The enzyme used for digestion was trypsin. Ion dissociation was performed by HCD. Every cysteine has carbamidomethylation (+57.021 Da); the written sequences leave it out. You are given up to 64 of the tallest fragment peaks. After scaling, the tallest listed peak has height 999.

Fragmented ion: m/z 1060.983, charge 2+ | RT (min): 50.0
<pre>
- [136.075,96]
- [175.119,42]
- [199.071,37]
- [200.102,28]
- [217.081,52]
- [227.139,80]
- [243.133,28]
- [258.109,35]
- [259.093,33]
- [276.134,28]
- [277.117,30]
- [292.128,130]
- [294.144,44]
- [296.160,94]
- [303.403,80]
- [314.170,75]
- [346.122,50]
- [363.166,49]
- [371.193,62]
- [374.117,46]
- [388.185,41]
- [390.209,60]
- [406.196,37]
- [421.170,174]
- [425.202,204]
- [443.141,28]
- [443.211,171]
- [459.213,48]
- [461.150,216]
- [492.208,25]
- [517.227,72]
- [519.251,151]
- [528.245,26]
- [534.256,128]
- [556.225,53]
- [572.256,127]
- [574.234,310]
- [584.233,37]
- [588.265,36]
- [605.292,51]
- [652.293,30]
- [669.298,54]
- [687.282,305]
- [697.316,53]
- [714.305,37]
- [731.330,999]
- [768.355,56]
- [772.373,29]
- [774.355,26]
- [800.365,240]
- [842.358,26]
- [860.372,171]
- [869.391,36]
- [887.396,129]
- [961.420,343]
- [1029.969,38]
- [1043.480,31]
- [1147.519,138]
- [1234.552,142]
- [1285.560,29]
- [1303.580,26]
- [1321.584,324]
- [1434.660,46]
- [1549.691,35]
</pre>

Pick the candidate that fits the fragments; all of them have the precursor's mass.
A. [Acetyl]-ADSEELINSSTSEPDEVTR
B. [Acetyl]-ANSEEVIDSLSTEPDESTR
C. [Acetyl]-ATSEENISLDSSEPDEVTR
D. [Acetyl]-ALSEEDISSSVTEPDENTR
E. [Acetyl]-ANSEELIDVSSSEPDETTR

D, namely [Acetyl]-ALSEEDISSSVTEPDENTR. Matched b and y ions per candidate: 5 for A, 1 for B, 1 for C, 18 for D and 1 for E.

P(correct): 99%
Peak labels: 175.119: y1 | 390.209: y3 | 519.251: y4 | 731.330: y6 | 860.372: y7 | 961.420: y8 | 1147.519: y10 | 1234.552: y11 | 1321.584: y12 | 1434.660: y13 | 1549.691: y14 | 227.139: b2 | 314.170: b3 | 443.211: b4 | 572.256: b5 | 687.282: b6 | 800.365: b7 | 887.396: b8 | 714.305: y6-NH3 | 842.358: y7-H2O | 1303.580: y12-H2O | 652.293: y12-H2O++ | 296.160: b3-H2O | 425.202: b4-H2O | 869.391: b8-H2O | 772.373: a7 | 199.071: internal SE-H2O | 217.081: internal SE | 259.093: internal EE | 346.122: internal SEE | 374.117: internal EED | 461.150: internal SEED